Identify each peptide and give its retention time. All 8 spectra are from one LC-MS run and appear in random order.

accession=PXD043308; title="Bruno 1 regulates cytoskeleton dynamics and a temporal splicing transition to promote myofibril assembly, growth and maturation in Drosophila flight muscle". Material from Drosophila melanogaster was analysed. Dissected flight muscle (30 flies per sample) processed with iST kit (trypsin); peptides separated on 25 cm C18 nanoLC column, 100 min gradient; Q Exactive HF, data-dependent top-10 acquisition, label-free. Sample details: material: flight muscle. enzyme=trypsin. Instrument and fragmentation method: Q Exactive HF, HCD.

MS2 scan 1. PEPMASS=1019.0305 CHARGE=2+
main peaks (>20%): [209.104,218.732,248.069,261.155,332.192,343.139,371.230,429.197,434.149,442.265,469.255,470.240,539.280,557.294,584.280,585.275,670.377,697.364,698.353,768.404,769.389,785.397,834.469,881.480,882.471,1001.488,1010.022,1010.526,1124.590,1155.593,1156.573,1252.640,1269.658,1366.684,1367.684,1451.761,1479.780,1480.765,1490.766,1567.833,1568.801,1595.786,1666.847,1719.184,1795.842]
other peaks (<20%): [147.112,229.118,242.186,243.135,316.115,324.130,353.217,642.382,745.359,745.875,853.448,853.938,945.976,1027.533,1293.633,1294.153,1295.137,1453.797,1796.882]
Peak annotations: 147.112 -> y1 +K; 261.155 -> y2 +N; 332.192 -> y3 +A; 469.255 -> y4 +H; 584.280 -> y5 +D; 697.364 -> y6 +L; 768.404 -> y7 +A; 881.480 -> y8 +I; 1010.526 -> y9 +E; 1252.640 -> y11 +EL; 1367.684 -> y12 +N(deam); 1480.765 -> y13 +I; 1595.786 -> y14 +D; 1666.847 -> y15 +A; 242.186 -> b2 +KL; 371.230 -> b3 +E; 442.265 -> b4 +A; 557.294 -> b5 +D; 670.377 -> b6 +I; 785.397 -> b7 +N(deam); 1027.533 -> b9 +EL; 1156.573 -> b10 +E; 1269.658 -> b11 +I; 1453.797 -> b13 +AL; 1568.801 -> b14 +D; 853.448 -> b15^2+ +H; 945.976 -> b17^2+ +AN; 353.217 -> b3-H2O; 539.280 -> b5-H2O; 642.382 -> a6; 1010.022 -> parent-H2O^2+; 209.104 -> int. HA; 229.118 -> int. DI; 243.135 -> int. LE; 316.115 -> int. EAD; 324.130 -> int. DHA; 429.197 -> int. LEAD
Shortlist:
- KLEADIN(deam)ELEIALDHANK (0.98)
tR = 62.9 min

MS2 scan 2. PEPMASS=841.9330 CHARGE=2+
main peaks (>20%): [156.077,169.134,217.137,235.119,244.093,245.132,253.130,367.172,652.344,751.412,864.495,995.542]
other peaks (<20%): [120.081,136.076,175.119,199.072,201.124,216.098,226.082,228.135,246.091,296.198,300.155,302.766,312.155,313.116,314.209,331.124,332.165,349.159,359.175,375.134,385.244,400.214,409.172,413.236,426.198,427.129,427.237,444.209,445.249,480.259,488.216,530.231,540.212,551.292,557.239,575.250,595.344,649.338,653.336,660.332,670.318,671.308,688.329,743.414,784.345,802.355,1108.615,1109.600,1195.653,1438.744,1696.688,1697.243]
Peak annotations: 156.077 -> y1 +H; 253.130 -> y2 +P; 367.172 -> y3 +N; 480.259 -> y4 +L; 551.292 -> y5 +A; 652.344 -> y6 +T; 751.412 -> y7 +V; 864.495 -> y8 +L; 995.542 -> y9 +M; 1108.615 -> y10 +L; 1195.653 -> y11 +S; 1438.744 -> y13 +NE; 245.132 -> b2 +IM; 359.175 -> b3 +N; 488.216 -> b4 +E; 575.250 -> b5 +S; 688.329 -> b6 +L; 235.119 -> y2-H2O; 557.239 -> b5-H2O; 670.318 -> b6-H2O; 671.308 -> b6-NH3; 802.355 -> b7-NH3; 217.137 -> a2; 201.124 -> int. SL; 216.098 -> int. NE-CO; 226.082 -> int. NE-H2O; 228.135 -> int. LN; 244.093 -> int. NE; 246.091 -> int. MN; 296.198 -> int. LVT-H2O; 313.116 -> int. NES-H2O; 314.209 -> int. LVT; 331.124 -> int. NES; 332.165 -> int. SLM; 375.134 -> int. MNE; 385.244 -> int. LVTA; 444.209 -> int. NESL; 445.249 -> int. SLML
Shortlist:
- IMNESLMLVTALNPH (0.99)
tR = 69.5 min

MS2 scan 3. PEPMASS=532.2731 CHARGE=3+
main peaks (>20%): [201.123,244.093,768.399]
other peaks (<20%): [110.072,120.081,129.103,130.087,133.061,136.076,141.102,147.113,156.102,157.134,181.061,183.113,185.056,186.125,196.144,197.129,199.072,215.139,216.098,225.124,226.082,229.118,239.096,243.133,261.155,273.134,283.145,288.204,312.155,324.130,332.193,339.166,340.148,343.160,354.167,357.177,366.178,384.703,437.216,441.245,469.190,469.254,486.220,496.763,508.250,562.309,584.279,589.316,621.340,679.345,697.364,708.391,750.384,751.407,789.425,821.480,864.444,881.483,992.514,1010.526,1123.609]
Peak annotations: 147.113 -> y1 +K; 261.155 -> y2 +N; 332.193 -> y3 +A; 469.254 -> y4 +H; 584.279 -> y5 +D; 697.364 -> y6 +L; 768.399 -> y7 +A; 384.703 -> y7^2+; 881.483 -> y8 +I; 441.245 -> y8^2+; 1010.526 -> y9 +E; 1123.609 -> y10 +L; 562.309 -> y10^2+; 229.118 -> b2 +DI; 343.160 -> b3 +N; 129.103 -> y1-H2O; 130.087 -> y1-NH3; 679.345 -> y6-H2O; 750.384 -> y7-H2O; 992.514 -> y9-H2O; 496.763 -> y9-H2O^2+; 201.123 -> a2; 215.139 -> int. EL-CO; 216.098 -> int. NE-CO; 225.124 -> int. EL-H2O; 226.082 -> int. NE-H2O; 243.133 -> int. EL; 244.093 -> int. NE; 324.130 -> int. DHA; 339.166 -> int. INE-H2O; 357.177 -> int. INE; 366.178 -> int. LDH; 437.216 -> int. ALDH; 486.220 -> int. NELE; 110.072 -> imm. H
Shortlist:
- DINELEIALDHANK (0.99)
tR = 58.2 min

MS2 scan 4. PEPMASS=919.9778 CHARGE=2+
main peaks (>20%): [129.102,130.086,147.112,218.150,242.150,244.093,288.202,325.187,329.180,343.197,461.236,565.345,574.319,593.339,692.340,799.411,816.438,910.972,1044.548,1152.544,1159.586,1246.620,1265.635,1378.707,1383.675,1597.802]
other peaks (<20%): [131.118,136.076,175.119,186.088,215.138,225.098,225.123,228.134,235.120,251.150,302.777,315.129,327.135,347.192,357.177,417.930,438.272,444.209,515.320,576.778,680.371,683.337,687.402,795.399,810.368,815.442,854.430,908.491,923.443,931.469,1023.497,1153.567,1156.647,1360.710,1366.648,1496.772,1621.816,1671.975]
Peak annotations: 147.112 -> y1 +K; 218.150 -> y2 +A; 347.192 -> y3 +E; 461.236 -> y4 +N; 574.319 -> y5 +L; 687.402 -> y6 +L; 816.438 -> y7 +E; 931.469 -> y8 +D; 1044.548 -> y9 +L; 1159.586 -> y10 +D; 1246.620 -> y11 +S; 1383.675 -> y12 +H; 692.340 -> y12^2+; 1496.772 -> y13 +L; 1597.802 -> y14 +T; 799.411 -> y14^2+; 242.150 -> b2 +LQ; 343.197 -> b3 +T; 593.339 -> b5 +LH; 680.371 -> b6 +S; 795.399 -> b7 +D; 908.491 -> b8 +L; 1023.497 -> b9 +D; 1152.544 -> b10 +E; 576.778 -> b10^2+; 1265.635 -> b11 +L; 1378.707 -> b12 +L; 1621.816 -> b14 +NE; 129.102 -> y1-H2O; 130.086 -> y1-NH3; 329.180 -> y3-H2O; 444.209 -> y4-NH3; 1366.648 -> y12-NH3; 683.337 -> y12-H2O^2+; 854.430 -> y15-H2O^2+; 225.123 -> b2-NH3; 325.187 -> b3-H2O; 438.272 -> b4-H2O; 1360.710 -> b12-H2O; 565.345 -> a5; 910.972 -> parent-H2O^2+; 215.138 -> int. TL; 225.098 -> int. HS; 228.134 -> int. LN; 244.093 -> int. NE; 251.150 -> int. LH; 315.129 -> int. NEA; 357.177 -> int. LNE
Shortlist:
- LQTLHSDLDELLNEAK (0.99)
tR = 64.2 min

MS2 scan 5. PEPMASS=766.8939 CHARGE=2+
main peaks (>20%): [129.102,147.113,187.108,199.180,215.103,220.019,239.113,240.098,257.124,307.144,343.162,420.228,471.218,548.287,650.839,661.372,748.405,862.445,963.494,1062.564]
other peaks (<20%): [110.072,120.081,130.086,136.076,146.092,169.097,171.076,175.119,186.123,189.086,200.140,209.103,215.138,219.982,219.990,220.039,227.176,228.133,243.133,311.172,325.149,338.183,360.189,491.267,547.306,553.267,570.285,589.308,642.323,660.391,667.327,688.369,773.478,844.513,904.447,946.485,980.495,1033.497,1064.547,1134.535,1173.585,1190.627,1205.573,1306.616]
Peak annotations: 147.113 -> y1 +K; 307.144 -> y2 +C(cam); 420.228 -> y3 +L; 491.267 -> y4 +A; 548.287 -> y5 +G; 661.372 -> y6 +I; 748.405 -> y7 +S; 862.445 -> y8 +N; 963.494 -> y9 +T; 1062.564 -> y10 +V; 1190.627 -> y11 +Q; 215.103 -> b2 +N(deam)V; 343.162 -> b3 +Q; 471.218 -> b4 +Q; 570.285 -> b5 +V; 129.102 -> y1-H2O; 130.086 -> y1-NH3; 1173.585 -> y11-NH3; 650.839 -> y12-H2O^2+; 325.149 -> b3-H2O; 553.267 -> b5-NH3; 187.108 -> a2; 200.140 -> int. VQ-CO; 228.133 -> int. VQ; 257.124 -> int. QQ
Shortlist:
- N(deam)VQQVTNSIGALC(cam)K (0.98)
tR = 54.4 min

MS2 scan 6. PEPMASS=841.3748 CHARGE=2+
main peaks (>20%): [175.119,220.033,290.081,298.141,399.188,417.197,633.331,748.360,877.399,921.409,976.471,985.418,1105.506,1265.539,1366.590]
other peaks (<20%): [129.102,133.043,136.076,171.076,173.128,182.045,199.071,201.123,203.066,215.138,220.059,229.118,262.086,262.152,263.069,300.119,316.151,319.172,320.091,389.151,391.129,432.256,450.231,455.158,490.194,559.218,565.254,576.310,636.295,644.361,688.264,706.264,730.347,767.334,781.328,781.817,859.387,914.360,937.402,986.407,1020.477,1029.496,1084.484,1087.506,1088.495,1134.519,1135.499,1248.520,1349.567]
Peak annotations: 175.119 -> y1 +R; 262.152 -> y2 +S; 319.172 -> y3 +G; 432.256 -> y4 +L; 576.310 -> y6 +GS; 633.331 -> y7 +G; 748.360 -> y8 +N(deam); 877.399 -> y9 +E; 976.471 -> y10 +V; 1105.506 -> y11 +E; 1265.539 -> y12 +C(cam); 1366.590 -> y13 +T; 203.066 -> b2 +DS; 316.151 -> b3 +L; 417.197 -> b4 +T; 706.264 -> b6 +C(cam)E; 730.347 -> y8-H2O; 859.387 -> y9-H2O; 1087.506 -> y11-H2O; 1088.495 -> y11-NH3; 1248.520 -> y12-NH3; 1349.567 -> y13-NH3; 298.141 -> b3-H2O; 399.188 -> b4-H2O; 559.218 -> b5-H2O; 688.264 -> b6-H2O; 173.128 -> int. SL-CO; 201.123 -> int. SL; 215.138 -> int. LT; 229.118 -> int. EV; 262.086 -> int. TC(cam); 290.081 -> int. C(cam)E; 389.151 -> int. C(cam)EV; 391.129 -> int. TC(cam)E; 490.194 -> int. TC(cam)EV; 133.043 -> imm. C(cam)
Shortlist:
- DSLTC(cam)EVEN(deam)GGSLGSR (0.99)
tR = 46.8 min

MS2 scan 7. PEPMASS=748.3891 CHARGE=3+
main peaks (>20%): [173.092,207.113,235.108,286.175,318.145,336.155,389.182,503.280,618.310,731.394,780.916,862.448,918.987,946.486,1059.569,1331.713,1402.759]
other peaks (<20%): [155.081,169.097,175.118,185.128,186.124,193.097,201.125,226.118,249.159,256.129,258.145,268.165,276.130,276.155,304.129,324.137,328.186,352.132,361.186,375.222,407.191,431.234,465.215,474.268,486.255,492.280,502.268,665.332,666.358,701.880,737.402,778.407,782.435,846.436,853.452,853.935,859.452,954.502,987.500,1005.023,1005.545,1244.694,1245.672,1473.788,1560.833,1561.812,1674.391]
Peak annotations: 276.155 -> y2 +EK; 375.222 -> y3 +V; 503.280 -> y4 +Q; 618.310 -> y5 +D; 731.394 -> y6 +L; 859.452 -> y7 +Q; 946.486 -> y8 +S; 1059.569 -> y9 +L; 1244.694 -> y10 +K(cam); 1331.713 -> y11 +S; 666.358 -> y11^2+; 1402.759 -> y12 +A; 701.880 -> y12^2+; 1473.788 -> y13 +A; 737.402 -> y13^2+; 1560.833 -> y14 +S; 780.916 -> y14^2+; 862.448 -> y15^2+ +Y; 918.987 -> y16^2+ +L; 954.502 -> y17^2+ +A; 1005.023 -> y18^2+ +T; 235.108 -> b2 +YA; 336.155 -> b3 +T; 407.191 -> b4 +A; 258.145 -> y2-H2O; 486.255 -> y4-NH3; 853.452 -> y15-H2O^2+; 853.935 -> y15-NH3^2+; 318.145 -> b3-H2O; 389.182 -> b4-H2O; 502.268 -> b5-H2O; 665.332 -> b6-H2O; 207.113 -> a2; 155.081 -> int. AT-H2O; 173.092 -> int. AT; 185.128 -> int. AL; 201.125 -> int. LS; 268.165 -> int. TAL-H2O; 286.175 -> int. TAL
Shortlist:
- YATALYSAASK(cam)LSQLDQVEK (0.90)
tR = 62.4 min

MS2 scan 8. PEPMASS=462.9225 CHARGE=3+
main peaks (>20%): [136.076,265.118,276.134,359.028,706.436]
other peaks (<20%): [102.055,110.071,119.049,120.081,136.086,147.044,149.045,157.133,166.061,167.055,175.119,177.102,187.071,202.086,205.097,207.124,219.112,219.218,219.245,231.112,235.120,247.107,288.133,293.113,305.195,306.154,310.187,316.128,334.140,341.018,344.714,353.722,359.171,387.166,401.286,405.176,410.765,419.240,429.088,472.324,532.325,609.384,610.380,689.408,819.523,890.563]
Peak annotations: 175.119 -> y1 +R; 401.286 -> y3 +IL; 472.324 -> y4 +A; 609.384 -> y5 +H; 305.195 -> y5^2+; 706.436 -> y6 +P; 353.722 -> y6^2+; 819.523 -> y7 +L; 890.563 -> y8 +A; 293.113 -> b2 +YE; 689.408 -> y6-NH3; 265.118 -> a2; 177.102 -> int. GF-CO; 187.071 -> int. EG; 205.097 -> int. GF; 207.124 -> int. PH-CO; 219.112 -> int. FA; 235.120 -> int. PH; 276.134 -> int. GFA; 306.154 -> int. PHA; 316.128 -> int. EGF-H2O; 334.140 -> int. EGF; 405.176 -> int. EGFA; 419.240 -> int. ALPH; 532.325 -> int. PHAIL; 102.055 -> imm. E; 110.071 -> imm. H; 120.081 -> imm. F; 136.076 -> imm. Y
Shortlist:
- YEGFALPHAILR (0.99)
tR = 57.5 min